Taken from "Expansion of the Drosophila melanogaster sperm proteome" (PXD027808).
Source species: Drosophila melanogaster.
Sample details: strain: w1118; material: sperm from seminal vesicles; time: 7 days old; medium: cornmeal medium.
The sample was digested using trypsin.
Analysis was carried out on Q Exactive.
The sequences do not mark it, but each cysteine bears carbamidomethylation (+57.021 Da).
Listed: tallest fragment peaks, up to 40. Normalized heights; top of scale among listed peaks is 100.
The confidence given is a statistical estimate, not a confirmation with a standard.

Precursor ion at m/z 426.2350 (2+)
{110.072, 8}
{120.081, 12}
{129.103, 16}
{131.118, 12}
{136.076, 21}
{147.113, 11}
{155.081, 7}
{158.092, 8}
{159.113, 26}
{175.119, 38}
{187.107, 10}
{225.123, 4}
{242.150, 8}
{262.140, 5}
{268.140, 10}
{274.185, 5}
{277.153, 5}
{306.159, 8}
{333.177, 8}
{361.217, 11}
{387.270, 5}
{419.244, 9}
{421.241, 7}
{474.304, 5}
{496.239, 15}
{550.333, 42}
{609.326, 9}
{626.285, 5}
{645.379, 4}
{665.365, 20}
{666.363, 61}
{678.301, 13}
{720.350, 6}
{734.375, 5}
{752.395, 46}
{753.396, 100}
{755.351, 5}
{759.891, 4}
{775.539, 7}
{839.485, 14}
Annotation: 175.119 -> y1+, 274.185 -> y2+, 387.270 -> y3+, 550.333 -> y4+, 665.365 -> y5+, 752.395 -> y6+, 187.107 -> b2+, 158.092 -> y1-NH3+, 734.375 -> y6-H2O+, 159.113 -> a2+, 136.076 -> immonium Y
Ranking:
1. VSDYLVR [very strong]
Chemical formula: C38H62N10O12
Calculated monoisotopic mass: 850.4549 Da
Bond coverage: 6 of 6
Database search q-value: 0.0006
Stretches of unproven order: none